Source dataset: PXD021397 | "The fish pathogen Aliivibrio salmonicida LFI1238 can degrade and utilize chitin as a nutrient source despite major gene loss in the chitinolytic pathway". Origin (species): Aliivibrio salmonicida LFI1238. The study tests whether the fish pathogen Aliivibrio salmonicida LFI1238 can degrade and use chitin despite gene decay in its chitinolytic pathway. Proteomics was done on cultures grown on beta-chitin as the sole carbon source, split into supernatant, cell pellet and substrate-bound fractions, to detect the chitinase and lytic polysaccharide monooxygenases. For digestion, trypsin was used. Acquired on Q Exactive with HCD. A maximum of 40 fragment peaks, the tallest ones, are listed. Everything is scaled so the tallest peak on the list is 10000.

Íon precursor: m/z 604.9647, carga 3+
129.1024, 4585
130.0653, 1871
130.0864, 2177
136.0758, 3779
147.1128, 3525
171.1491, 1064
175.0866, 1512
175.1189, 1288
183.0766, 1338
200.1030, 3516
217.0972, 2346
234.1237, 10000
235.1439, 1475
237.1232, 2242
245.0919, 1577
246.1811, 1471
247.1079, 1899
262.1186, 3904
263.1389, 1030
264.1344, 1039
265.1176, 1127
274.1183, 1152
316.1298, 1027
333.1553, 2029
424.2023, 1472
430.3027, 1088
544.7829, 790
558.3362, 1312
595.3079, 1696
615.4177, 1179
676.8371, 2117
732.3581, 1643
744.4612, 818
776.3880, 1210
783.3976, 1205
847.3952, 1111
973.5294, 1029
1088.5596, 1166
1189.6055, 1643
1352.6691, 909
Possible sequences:
- NFAQYTDNDEGKALVK, probability 0.99
Mods: none
Formula: C79H121N21O28
Intensity explained: 75%
Source protein: Phosphoenolpyruvate carboxykinase (ATP) (pckA, B6EGP7)
Organism: Aliivibrio salmonicida
Interpreted peaks: y1-H2O (129.1024), y1-NH3 (130.0864), Y immonium (136.0758), y1 (147.1128), int(AQ) (200.1030), a2 (234.1237), int(YT-CO) (237.1232), b2-NH3 (245.0919), y2 (246.1811), int(YT-H2O) (247.1079), b2 (262.1186), int(YT) (265.1176), b3-NH3 (316.1298), b3 (333.1553), y4 (430.3027), y10++ (544.7829), y11++ (595.3079), y6 (615.4177), y12++ (676.8371), y13-NH3++ (732.3581), y7 (744.4612), y14++ (776.3880), y9 (973.5294), y10 (1088.5596), y11 (1189.6055), y12 (1352.6691)